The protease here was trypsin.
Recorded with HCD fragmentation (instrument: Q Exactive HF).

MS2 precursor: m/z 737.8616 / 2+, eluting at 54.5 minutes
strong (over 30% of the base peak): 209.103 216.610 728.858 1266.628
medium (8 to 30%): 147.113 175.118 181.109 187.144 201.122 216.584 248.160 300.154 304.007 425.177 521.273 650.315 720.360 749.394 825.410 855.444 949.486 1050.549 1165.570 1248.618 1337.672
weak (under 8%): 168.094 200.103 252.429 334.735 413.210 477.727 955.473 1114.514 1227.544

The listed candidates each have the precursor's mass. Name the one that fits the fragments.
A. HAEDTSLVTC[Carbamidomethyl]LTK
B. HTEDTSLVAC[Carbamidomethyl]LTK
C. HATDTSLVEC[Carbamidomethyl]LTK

Candidate C.

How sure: firm, 99%
Interpreted peaks: 209.103: b2 | 1266.628: y11 | 728.858: parent-H2O++ | 181.109: a2 | 1337.672: y12 | 1165.570: y10 | 521.273: y4 | 147.113: y1 | 825.410: b8 | 201.122: SL internal | 749.394: y6 | 248.160: y2 | 1248.618: y11-H2O | 1050.549: y9 | 650.315: y5 | 425.177: b4 | 949.486: y8 | 477.727: b9++ | 413.210: b8++ | 1227.544: b11